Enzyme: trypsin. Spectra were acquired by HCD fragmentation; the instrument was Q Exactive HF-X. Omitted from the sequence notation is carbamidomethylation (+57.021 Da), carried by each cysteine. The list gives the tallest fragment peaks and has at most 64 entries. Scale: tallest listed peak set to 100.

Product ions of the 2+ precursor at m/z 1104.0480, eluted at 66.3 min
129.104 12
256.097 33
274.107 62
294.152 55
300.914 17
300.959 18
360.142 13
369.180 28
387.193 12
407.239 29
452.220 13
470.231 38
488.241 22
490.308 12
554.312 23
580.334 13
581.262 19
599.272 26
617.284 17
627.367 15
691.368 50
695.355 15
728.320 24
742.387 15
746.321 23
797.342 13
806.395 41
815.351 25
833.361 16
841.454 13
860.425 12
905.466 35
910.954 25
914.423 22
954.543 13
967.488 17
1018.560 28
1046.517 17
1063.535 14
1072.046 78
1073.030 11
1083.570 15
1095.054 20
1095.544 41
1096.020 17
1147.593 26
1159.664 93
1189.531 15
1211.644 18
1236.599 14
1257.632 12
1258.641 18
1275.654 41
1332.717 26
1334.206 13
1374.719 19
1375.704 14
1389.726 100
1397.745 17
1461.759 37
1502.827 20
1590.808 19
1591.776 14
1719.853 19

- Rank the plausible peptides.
  N[Deamidated]GTLTEESVQEIVDHFIM[Oxidation]K (prob. 99%)

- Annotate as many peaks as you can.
  y_1-H2O = 129.104, b_3-H2O = 256.097, b_3 = 274.107, y_2 = 294.152, internal-TEE = 360.142, b_4-H2O = 369.180, b_4 = 387.193, y_3 = 407.239, b_5-H2O = 470.231, b_5 = 488.241, y_4-CH4SO = 490.308, y_4 = 554.312, b_6-H2O = 599.272, b_6 = 617.284, y_5-CH4SO = 627.367, y_5 = 691.368, b_7-H2O = 728.320, b_7 = 746.321, y_6 = 806.395, b_8-H2O = 815.351, b_8 = 833.361, y_14^2 = 860.425, y_7 = 905.466, y_15^2 = 910.954, b_9-H2O = 914.423, y_16^2 = 967.488, y_8 = 1018.560, prec-CH4SO^2 = 1072.046, y_9 = 1147.593, b_11 = 1189.531, y_10-H2O = 1257.632, y_10-NH3 = 1258.641, y_10 = 1275.654, y_11 = 1374.719, y_12 = 1461.759, y_13 = 1590.808, y_14 = 1719.853

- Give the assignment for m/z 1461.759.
  The ion at m/z 1461.759 is y_12, corresponding to the last 12 residues (SVQEIVDHFIMK), charge 1+.

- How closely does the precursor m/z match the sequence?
  Taking 1104.0305 as the calculated m/z, the error equals +15.9 ppm.

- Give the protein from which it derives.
  Formate acetyltransferase (pflB, A0A2X0QM41, Brochothrix thermosphacta), residues 295 to 313; number of other genes with the same peptide: 1.

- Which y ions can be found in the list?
  y2, y3, y4, y5, y6, y7, y8, y9, y10, y11, y12, y13, y14, y15 and y16.